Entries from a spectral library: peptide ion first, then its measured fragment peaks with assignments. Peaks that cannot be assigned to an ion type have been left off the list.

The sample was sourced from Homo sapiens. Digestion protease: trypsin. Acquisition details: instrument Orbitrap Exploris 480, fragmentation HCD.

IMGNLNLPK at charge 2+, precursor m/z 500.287
755.439: 100 [y7], 217.137: 71 [a2], 886.480: 53 [y8], 244.165: 23 [y2], 245.131: 10 [b2],
643.323: 8 [b6], 399.197: 7 [GNLN internal], 626.295: 6 [b6-NH3], 357.248: 6 [y3], 698.425: 6 [y6],
471.291: 5 [y4], 584.374: 5 [y5], 738.413: 5 [y7-NH3], 869.458: 4 [y8-NH3], 147.112: 4 [y1],
228.134: 3 [NL internal], 129.102: 3 [y1-H2O]
Reliability: almost certain

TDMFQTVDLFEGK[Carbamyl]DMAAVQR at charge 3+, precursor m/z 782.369
790.386: 100 [y7], 120.081: 66 [imm F], 544.320: 60 [y5], 473.283: 52 [y4], 675.360: 43 [y6],
1018.510: 36 [y9], 1001.482: 32 [y9-NH3], 217.081: 28 [b2], 402.245: 27 [y3], 303.177: 22 [y2],
348.122: 22 [b3], 938.389: 18 [b8], 1147.554: 17 [y10], 1130.519: 16 [y10-NH3], 175.118: 14 [y1],
623.249: 14 [b5], 805.351: 14 [b7-H2O], 1051.473: 11 [b9], 277.117: 11 [FE internal], 1033.462: 11 [b9-H2O],
495.189: 11 [b4], 724.293: 9 [b6], 823.362: 9 [b7], 961.485: 9 [y8], 1294.613: 8 [y11],
276.132: 8 [FQ internal], 189.087: 7 [a2], 316.148: 7 [TVD internal]
Reliability: highly likely